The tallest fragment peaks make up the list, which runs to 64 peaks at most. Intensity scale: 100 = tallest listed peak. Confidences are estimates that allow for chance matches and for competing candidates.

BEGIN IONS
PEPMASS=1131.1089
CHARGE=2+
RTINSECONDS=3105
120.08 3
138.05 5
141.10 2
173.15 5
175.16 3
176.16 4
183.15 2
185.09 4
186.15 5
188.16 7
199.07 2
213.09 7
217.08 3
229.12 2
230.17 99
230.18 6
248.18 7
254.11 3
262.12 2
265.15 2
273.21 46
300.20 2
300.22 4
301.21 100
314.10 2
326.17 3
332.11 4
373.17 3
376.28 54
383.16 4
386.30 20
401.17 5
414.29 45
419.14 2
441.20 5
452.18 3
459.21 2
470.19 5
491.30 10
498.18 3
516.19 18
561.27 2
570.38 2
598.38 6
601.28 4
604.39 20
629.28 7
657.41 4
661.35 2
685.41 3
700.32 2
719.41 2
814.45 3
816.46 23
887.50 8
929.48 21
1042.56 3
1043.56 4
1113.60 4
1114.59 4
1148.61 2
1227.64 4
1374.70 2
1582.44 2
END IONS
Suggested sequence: (tmt)-ALPSSEDLANFAPDLDK(tmt)
Reliability: secure, 99%
Modified residues: a TMT 6/10/11-plex tag on the N-terminus and a TMT 6/10/11-plex tag on K17
Molecular formula: C95[13C]8H163N21[15N]2O33
Precursor mass error: +1.8 ppm
Intensity explained: 86%
Backbone bonds with an ion: 15 of 16
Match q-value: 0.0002
Protein: Dynamin-like GTPase OPA1, mitochondrial (Opa1, Q2TA68)
Location: 155-171
Protein's organism: Rattus norvegicus
Order taken from the database: P3-S4
Ion assignments:
376.28,y1+
491.30,y2+
604.39,y3+
719.41,y4+
816.46,y5+
887.50,y6+
1148.61,y8+
301.21,b1+
414.29,b2+
598.38,b4+
685.41,b5+
814.45,b6+
929.48,b7+
1042.56,b8+
1113.60,b9+
1227.64,b10+
1374.70,b11+
273.21,a1+
386.30,a2+
570.38,a4+
657.41,a5+
185.09,internal PS
199.07,internal SE-H2O
213.09,internal PD
217.08,internal SE
229.12,internal DL
262.12,internal NF
314.10,internal SED-H2O
326.17,internal PDL
332.11,internal SED
401.17,internal PSSE
419.14,internal SSED
441.20,internal PDLD
516.19,internal PSSED
629.28,internal PSSEDL
120.08,imm(F)
230.17,tag ion
1043.56,b8+ iso1
1114.59,b9+ iso1

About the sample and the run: The sample comes from Rattus norvegicus. Experimental condition: material: whole brain. The digest was prepared with trypsin. Fragmentation by HCD; spectra measured on Orbitrap Fusion.